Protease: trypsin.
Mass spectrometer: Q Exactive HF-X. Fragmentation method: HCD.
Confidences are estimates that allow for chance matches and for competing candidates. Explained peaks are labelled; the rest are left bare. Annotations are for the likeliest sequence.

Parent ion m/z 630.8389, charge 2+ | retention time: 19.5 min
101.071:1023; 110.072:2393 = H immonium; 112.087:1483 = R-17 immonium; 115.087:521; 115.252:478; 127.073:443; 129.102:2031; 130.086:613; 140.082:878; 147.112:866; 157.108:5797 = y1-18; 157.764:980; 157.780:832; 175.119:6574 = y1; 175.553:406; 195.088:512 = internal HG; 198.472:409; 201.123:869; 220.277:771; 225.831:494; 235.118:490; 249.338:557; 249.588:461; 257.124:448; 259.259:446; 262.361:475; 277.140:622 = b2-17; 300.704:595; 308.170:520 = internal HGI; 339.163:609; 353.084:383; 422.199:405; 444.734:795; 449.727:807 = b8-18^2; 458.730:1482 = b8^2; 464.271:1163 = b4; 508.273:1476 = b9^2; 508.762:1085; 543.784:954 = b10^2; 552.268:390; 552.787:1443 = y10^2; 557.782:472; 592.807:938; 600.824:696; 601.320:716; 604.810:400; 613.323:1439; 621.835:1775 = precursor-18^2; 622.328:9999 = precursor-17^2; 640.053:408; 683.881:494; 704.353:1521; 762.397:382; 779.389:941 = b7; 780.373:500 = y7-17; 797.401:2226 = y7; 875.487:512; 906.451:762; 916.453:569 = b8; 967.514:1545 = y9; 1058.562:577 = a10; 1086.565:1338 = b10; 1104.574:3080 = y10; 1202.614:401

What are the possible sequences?
- RHGIPMSHVAR, 0.99

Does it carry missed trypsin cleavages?
The number of missed sites is 1: after R1.